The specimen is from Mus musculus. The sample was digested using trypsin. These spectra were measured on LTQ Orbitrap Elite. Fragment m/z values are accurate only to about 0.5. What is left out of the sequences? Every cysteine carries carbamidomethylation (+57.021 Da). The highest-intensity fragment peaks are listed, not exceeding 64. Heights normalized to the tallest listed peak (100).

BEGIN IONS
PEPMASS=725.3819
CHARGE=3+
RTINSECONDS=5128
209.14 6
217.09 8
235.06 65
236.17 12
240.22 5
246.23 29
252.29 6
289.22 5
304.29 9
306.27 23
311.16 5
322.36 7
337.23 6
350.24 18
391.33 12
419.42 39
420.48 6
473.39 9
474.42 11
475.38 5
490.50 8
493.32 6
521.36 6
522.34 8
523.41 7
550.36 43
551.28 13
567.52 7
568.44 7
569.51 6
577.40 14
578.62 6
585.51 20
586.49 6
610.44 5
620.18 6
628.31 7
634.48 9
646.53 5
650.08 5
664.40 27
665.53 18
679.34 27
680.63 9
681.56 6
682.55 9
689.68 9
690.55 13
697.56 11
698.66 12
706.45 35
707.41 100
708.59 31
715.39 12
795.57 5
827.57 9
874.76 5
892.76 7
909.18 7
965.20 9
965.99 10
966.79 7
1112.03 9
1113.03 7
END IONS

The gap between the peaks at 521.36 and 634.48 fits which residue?
That is a gap of 113.12, so it matches leucine or isoleucine (L/I) (residue mass 113.08).

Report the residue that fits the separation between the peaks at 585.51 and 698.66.
Subtraction gives 113.15, which matches the residue mass of leucine or isoleucine (L/I) (113.08).

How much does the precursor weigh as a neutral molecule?
2173.124 Da, found by subtracting 1.00728 from the m/z and multiplying the difference by 3.

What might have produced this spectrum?
GWNYILEKYDGHLPIEVK
Chance of being right: 0.99

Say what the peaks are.
y2 +VK 246.23 | y5 +PIE 585.51 | y6 +L 698.66 | y8 +GH 892.76 | y10^3+ +YD 391.33 | y11^2+ +K 650.08 | y14^2+ +ILE 827.57 | y15^2+ +Y 909.18 | y16^2+ +N 965.99 | y17^3+ +W 706.45 | b4 521.36 | b5 +I 634.48 | b13^2+ 795.57 | b16^2+ +PIE 965.20 | y5-H2O 567.52 | y5-NH3 568.44 | y6-H2O 680.63 | y8-H2O 874.76 | y5 13C 586.49

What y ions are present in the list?
y2, y5, y6, y8, y10, y11, y14, y15, y16 and y17.

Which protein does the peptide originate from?
Nicotinamide phosphoribosyltransferase (Nampt, Q99KQ4), residues 100 to 117.

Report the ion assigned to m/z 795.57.
m/z 795.57 is due to b13^2+, that is, the first 13 residues (GWNYILEKYDGHL), charge 2+.

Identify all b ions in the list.
b4, b5, b13 and b16.